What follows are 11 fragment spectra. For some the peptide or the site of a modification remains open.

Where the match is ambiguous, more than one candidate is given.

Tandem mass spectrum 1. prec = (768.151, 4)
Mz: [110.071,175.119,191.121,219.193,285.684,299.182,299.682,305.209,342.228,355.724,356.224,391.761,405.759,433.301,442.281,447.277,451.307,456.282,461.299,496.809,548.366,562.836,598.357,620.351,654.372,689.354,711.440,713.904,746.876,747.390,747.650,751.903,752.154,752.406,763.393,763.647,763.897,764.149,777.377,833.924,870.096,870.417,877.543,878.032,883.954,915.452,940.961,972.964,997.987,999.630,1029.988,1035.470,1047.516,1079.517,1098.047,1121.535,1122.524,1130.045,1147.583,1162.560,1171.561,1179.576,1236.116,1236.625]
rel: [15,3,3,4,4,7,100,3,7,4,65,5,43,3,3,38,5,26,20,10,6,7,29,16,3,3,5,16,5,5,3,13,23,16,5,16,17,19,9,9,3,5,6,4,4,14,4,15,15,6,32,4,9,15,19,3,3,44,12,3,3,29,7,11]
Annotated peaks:
y1 +R: 175.119
y7: 870.417
y13++: 777.377
y14++ +L: 833.924
y15++ +Y: 915.452
y16++ +D: 972.964
y17++ +N: 1029.988
y18++ +V: 1079.517
y19++ +T: 1130.045
y20++ +V: 1179.576
y21++ +I: 1236.116
y22+++ +H: 870.096
b2 +(itraq8)-GV: 461.299
b3 +H: 598.357
b3++: 299.682
b4 +I: 711.440
b4++: 356.224
b5++ +V: 405.759
b6++ +T: 456.282
b8++ +VN: 562.836
b9++ +D: 620.351
y16-CH4SO++: 940.961
y17-CH4SO++: 997.987
y18-CH4SO++: 1047.516
y19-CH4SO++: 1098.047
y19-NH3++: 1121.535
y20-CH4SO++: 1147.583
b6-H2O++: 447.277
b7-H2O++: 496.809
b20-H2O++: 1236.625
a2: 433.301
precursor-CH4SO++++: 751.903
precursor-H2O++++: 763.393
precursor-NH3++++: 763.647
Imm-H: 110.071
cleaved tag: 305.209
precursor-CH4SO++++ 13C: 752.154
precursor-CH4SO++++ 13C2: 752.406
precursor-NH3++++ 13C: 763.897
precursor-NH3++++ 13C2: 764.149
Putative IDs: {"(itraq8)-GVHIVTVNDYLANRDQVSM(ox)GQIYR via the M+1 peak": 0.99}

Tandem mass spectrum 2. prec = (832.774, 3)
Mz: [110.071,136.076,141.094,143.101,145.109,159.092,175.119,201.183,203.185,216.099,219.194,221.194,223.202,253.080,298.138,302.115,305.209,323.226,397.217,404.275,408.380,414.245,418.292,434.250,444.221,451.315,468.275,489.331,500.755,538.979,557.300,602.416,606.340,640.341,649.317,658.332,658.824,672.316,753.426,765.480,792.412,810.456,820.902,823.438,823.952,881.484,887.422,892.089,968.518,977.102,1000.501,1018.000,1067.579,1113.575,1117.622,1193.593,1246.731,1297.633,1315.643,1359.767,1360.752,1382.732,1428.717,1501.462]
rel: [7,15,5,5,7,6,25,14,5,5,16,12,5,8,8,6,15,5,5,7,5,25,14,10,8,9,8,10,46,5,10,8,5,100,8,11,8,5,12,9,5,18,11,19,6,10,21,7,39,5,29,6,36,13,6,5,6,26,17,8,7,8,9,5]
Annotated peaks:
y1 +R: 175.119
y4 +PAA: 414.245
y6 +PE: 640.341
y7 +I: 753.426
y8 +Q: 881.484
y9 +S: 968.518
y10 +V: 1067.579
y13 +DSI: 1382.732
b1 +(itraq8)-Y: 468.275
b5: 887.422
b6 +L: 1000.501
b7 +L: 1113.575
b9 +DS: 1315.643
b10 +I: 1428.717
y4-NH3: 397.217
b9-H2O: 1297.633
internal TN: 216.099
internal EPA: 298.138
Imm-Y: 136.076
Putative IDs: {"(itraq8)-YGM(ox)TNLLDSIVSQIPEPAAR via the M+1 peak": 0.99}

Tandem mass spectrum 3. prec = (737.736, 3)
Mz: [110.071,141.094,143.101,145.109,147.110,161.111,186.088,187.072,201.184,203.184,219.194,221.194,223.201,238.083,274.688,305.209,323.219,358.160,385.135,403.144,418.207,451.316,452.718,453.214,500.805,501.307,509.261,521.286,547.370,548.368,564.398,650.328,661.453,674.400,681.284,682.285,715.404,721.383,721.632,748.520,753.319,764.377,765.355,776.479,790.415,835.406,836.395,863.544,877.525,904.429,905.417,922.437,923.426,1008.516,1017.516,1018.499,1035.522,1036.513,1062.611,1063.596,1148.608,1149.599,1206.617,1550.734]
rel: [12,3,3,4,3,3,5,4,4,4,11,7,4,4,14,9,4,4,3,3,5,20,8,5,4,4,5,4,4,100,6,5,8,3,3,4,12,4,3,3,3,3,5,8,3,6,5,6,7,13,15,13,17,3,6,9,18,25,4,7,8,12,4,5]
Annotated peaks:
y1 +K(itraq8): 451.316
y2 +P: 548.368
y2++: 274.688
y3 +I: 661.453
y4 +D: 776.479
y5 +T: 877.525
y7 +GQ(deam): 1063.596
b2 +(itraq8)-SE: 521.286
b3 +E: 650.328
b4 +N: 764.377
b5 +A: 835.406
b6 +S: 922.437
b7 +L: 1035.522
b8 +I: 1148.608
b12: 1550.734
y11-H2O++: 715.404
b6-H2O: 904.429
b6-NH3: 905.417
b7-H2O: 1017.516
b7-NH3: 1018.499
internal NA: 186.088
internal GQ(deam): 187.072
internal GQ(deam)TD: 403.144
cleaved tag: 305.209
Putative IDs: {"(itraq8)-SEENASLIGQ(deam)TDIPK(itraq8)": 0.70, "(itraq8)-SEENASLIGQTDIPK(itraq8) via the M+1 peak": 0.15}
The 1 Da shift has two readings: isotope or deamidation.

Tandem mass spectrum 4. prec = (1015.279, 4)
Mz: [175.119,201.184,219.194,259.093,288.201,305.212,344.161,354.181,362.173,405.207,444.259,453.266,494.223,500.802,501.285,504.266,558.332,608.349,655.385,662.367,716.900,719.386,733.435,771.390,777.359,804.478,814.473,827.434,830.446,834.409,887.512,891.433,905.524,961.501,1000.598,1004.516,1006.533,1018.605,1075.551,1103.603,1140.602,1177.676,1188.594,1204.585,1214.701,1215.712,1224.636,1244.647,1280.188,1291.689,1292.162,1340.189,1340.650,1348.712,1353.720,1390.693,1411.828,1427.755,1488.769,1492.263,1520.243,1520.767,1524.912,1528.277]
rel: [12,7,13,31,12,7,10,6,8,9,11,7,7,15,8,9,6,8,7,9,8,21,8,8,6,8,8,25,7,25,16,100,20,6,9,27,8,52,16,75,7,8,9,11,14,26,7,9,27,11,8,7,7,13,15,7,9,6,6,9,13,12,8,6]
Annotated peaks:
y1 +R: 175.119
y2 +L: 288.201
y6: 662.367
y7 +G: 719.386
y8 +D: 834.409
y9 +G: 891.433
y10 +L: 1004.516
y11 +A: 1075.551
y12 +E: 1204.585
y25++: 1520.243
b4: 733.435
b5 +A: 804.478
b6 +T: 905.524
b7 +L: 1018.605
b14++: 1103.603
b18++: 1280.188
b19++ +F: 1353.720
y7-CH4SO: 655.385
y9-CH4SO: 827.434
y12-CH4SO: 1140.602
b6-H2O: 887.512
b7-H2O: 1000.598
internal PYT-H2O: 344.161
internal PYT: 362.173
cleaved tag: 305.212
Putative IDs: {"(itraq8)-TLVDATLPYTAC(cam)YK(itraq8)PNAAFFEALGDGGM(ox)AVLR via the M+1 peak": 0.65, "(itraq8)-TLVDATLPYTAC(cam)YK(itraq8)PN(deam)AAFFEALGDGGM(ox)AVLR": 0.10, "anything else": 0.25}
The 1 Da shift has two readings: isotope or deamidation.

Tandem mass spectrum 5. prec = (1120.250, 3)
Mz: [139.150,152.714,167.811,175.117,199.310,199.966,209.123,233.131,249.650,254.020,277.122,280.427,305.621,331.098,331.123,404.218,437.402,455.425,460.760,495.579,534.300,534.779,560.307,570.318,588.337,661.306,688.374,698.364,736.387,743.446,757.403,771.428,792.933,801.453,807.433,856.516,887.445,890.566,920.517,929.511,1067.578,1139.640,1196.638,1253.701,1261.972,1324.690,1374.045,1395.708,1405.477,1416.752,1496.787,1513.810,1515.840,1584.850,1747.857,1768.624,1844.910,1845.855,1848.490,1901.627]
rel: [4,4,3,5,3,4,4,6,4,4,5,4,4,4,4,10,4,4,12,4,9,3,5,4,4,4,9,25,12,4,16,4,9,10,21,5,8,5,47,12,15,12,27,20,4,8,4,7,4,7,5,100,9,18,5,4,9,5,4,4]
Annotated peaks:
y1 +R: 175.117
y5: 560.307
y6 +Q: 688.374
y7 +I: 801.453
y8 +Q: 929.511
y10 +PI: 1139.640
y12 +GG: 1253.701
y13 +Y: 1416.752
y14 +P: 1513.810
y14++: 757.403
y15 +A: 1584.850
y15++: 792.933
b4: 736.387
b5 +A: 807.433
b6 +I: 920.517
b7 +F: 1067.578
b8 +E: 1196.638
b9 +Q: 1324.690
b10 +A: 1395.708
b14: 1844.910
y14-NH3: 1496.787
b6-CH4SO: 856.516
Putative IDs: {"(itraq8)-GM(ox)QVAIFEQASQYAPYGGPIQIQSNALR via the M+1 peak": 0.99}

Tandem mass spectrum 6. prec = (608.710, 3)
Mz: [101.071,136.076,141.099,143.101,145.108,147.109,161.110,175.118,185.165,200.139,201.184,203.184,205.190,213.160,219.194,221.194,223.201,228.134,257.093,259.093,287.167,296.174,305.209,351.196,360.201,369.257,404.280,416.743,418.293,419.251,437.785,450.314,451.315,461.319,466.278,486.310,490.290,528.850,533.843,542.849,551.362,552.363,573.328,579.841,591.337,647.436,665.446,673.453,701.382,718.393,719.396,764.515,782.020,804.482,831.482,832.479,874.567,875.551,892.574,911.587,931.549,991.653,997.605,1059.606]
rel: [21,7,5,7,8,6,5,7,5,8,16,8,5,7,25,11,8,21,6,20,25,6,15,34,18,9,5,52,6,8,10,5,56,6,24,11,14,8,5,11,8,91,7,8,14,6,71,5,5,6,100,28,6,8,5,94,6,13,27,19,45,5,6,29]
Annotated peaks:
y1 +K(itraq8): 451.315
y2 +T: 552.363
y3 +L: 665.446
y4 +V: 764.515
y5 +Q: 892.574
b1 +(itraq8)-N: 419.251
b2 +A: 490.290
b3 +T: 591.337
b4 +Q: 719.396
b5 +L: 832.479
b6 +V: 931.549
b7 +Q: 1059.606
y3-H2O: 647.436
y5-H2O: 874.567
y5-NH3: 875.551
y5-H2O++: 437.785
b3-H2O: 573.328
b4-H2O: 701.382
a5: 804.482
internal LV-CO: 185.165
internal VQ-CO: 200.139
internal LV: 213.160
internal VQ: 228.134
Imm-Q: 101.071
cleaved tag: 305.209
Putative IDs: {"(itraq8)-NATQLVQVLTK(itraq8) via the M+1 peak": 0.99}

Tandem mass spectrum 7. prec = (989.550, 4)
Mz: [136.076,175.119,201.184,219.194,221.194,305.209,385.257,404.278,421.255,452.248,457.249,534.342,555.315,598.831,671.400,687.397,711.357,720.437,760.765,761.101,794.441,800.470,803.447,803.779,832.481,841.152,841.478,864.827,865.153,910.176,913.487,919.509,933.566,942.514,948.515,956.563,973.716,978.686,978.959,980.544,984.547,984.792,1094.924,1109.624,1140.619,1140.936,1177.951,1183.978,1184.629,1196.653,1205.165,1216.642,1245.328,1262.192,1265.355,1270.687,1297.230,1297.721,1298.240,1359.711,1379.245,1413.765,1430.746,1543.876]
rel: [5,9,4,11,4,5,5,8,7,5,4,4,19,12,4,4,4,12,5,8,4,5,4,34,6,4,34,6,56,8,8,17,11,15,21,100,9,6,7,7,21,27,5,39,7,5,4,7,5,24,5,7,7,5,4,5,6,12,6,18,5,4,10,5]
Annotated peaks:
y1 +R: 175.119
y3 +FV: 421.255
y4 +I: 534.342
y5 +H: 671.400
y7 +NQ: 913.487
y7++: 457.249
y9 +PV: 1109.624
y9++: 555.315
y10 +S: 1196.653
y10++: 598.831
y11 +Y: 1359.711
y12 +A: 1430.746
b1 +(itraq8)-V: 404.278
b7++: 720.437
b11++: 933.566
b13+++ +HG: 687.397
b15+++ +GY: 760.765
b16++ +E: 1205.165
b16+++: 803.779
b17+++ +L: 841.478
b18++ +A: 1297.230
b18+++: 865.153
b19+++ +Y: 919.509
b20+++ +S: 948.515
b9-H2O++: 832.481
b20-NH3++: 1413.765
precursor-NH3++++: 984.547
Imm-Y: 136.076
b15+++ 13C: 761.101
precursor-NH3++++ 13C: 984.792
b18++ 13C: 1297.721
Putative IDs: {"(itraq8)-VVLEK(itraq8)FDIELAHGGYELAYSPVNQHIFVR via the M+3 peak": 0.99}

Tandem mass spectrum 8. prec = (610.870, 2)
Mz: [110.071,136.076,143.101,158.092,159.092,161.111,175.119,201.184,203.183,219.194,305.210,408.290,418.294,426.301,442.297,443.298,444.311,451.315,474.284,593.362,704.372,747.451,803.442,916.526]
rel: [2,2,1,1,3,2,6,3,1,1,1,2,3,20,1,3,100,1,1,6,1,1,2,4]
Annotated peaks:
y1 +R: 175.119
y3 +WI: 474.284
y5 +TQ(deam): 704.372
y6 +V: 803.442
b1 +(itraq8)-I: 418.294
b4 +VTQ(deam): 747.451
y1-NH3: 158.092
Imm-W: 159.092
cleaved tag: 305.210
Putative IDs: {"(itraq8)-IVTQ(deam)WIR": 0.75, "anything else": 0.25}

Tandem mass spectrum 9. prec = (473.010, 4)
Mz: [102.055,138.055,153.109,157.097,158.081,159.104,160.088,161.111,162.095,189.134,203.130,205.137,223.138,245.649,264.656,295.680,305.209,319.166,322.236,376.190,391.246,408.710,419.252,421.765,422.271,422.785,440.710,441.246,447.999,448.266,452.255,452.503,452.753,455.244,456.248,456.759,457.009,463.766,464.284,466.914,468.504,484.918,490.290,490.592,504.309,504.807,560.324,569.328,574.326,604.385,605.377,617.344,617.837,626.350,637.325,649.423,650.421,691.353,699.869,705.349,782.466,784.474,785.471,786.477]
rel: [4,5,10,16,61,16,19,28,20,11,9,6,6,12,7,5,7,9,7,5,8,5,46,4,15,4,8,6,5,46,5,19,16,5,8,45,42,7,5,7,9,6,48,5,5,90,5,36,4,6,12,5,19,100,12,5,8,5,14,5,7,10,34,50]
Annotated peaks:
y4++: 391.246
y5++ +N: 448.266
y6++ +I: 504.807
y7++ +E: 569.328
y8++ +N: 626.350
y9++ +M(ox): 699.869
y9+++: 466.914
y10+++ +A: 490.592
b1 +(itraq8)-N: 419.252
b2 +A: 490.290
b3 +M(ox): 637.325
y7-H2O++: 560.324
y8-H2O++: 617.344
y8-NH3++: 617.837
y9-NH3++: 691.353
precursor-CH4SO++++: 456.759
precursor-NH3++++: 468.504
Imm-E: 102.055
cleaved tag: 305.209
precursor-CH4SO++++ 13C: 457.009
Putative IDs: {"(itraq8)-NAM(ox)NEINSSK(itraq8)R via the M+1 peak": 0.99}

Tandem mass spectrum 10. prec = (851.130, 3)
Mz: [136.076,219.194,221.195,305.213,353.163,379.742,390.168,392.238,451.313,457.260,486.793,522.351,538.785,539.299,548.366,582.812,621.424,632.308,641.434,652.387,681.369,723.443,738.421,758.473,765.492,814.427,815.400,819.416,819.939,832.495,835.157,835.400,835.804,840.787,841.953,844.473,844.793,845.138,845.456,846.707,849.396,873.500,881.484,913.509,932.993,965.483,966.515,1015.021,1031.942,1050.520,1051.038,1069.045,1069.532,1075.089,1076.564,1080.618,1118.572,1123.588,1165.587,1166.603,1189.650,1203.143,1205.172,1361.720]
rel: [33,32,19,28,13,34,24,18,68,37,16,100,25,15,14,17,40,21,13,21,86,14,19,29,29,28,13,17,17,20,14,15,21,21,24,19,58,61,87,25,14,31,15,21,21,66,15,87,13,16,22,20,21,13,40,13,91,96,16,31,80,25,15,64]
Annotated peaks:
y1 +K(itraq8): 451.313
y2 +A: 522.351
y3 +V: 621.424
y4 +H: 758.473
y4++: 379.742
y5 +D: 873.500
y6++ +V: 486.793
y9 +PYE: 1361.720
y9++: 681.369
y13++: 932.993
b1 +(itraq8)-S: 392.238
b2 +F: 539.299
b4 +FQ: 814.427
b5 +V: 913.509
b6 +Y: 1076.564
b7 +L: 1189.650
b13++: 965.483
b14++ +V: 1015.021
b15++ +A: 1050.520
precursor-H2O+++: 844.793
precursor-NH3+++: 845.138
Imm-Y: 136.076
cleaved tag: 305.213
Putative IDs: {"(itraq8)-SFFQVYLPYEVDHVAK(itraq8) via the M+1 peak": 0.99}

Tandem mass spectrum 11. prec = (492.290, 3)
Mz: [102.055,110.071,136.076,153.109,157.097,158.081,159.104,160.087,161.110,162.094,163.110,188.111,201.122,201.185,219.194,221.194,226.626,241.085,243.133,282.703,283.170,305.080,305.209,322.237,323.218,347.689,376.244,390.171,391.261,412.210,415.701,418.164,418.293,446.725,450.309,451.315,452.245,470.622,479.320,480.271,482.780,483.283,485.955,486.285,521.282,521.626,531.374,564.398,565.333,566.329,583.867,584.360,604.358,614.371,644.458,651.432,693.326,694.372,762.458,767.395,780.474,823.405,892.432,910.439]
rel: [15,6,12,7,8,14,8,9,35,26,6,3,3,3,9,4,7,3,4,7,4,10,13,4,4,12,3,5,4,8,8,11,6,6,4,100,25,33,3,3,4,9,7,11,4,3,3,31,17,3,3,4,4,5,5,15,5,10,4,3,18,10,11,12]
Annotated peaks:
y1 +K(itraq8): 451.315
y2 +L: 564.398
y2++: 282.703
y3 +S: 651.432
y4 +E: 780.474
b1 +(itraq8)-M(ox): 452.245
b2 +I: 565.333
b3 +E: 694.372
b4 +E: 823.405
b5 +S: 910.439
y4-H2O: 762.458
b5-H2O: 892.432
precursor-H2O+++: 485.955
internal SL: 201.122
internal IE: 243.133
Imm-E: 102.055
cleaved tag: 305.209
precursor-H2O+++ 13C: 486.285
Putative IDs: {"(itraq8)-M(ox)IEESLK(itraq8) via the M+1 peak": 0.99}

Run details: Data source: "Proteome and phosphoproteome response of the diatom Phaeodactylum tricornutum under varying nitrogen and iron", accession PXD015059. Species of origin: Phaeodactylum tricornutum. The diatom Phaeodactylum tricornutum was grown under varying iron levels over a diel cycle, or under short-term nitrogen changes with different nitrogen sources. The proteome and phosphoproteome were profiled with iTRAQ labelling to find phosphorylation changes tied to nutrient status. Proteolytic enzyme: trypsin. Which instrument? LTQ Orbitrap Velos.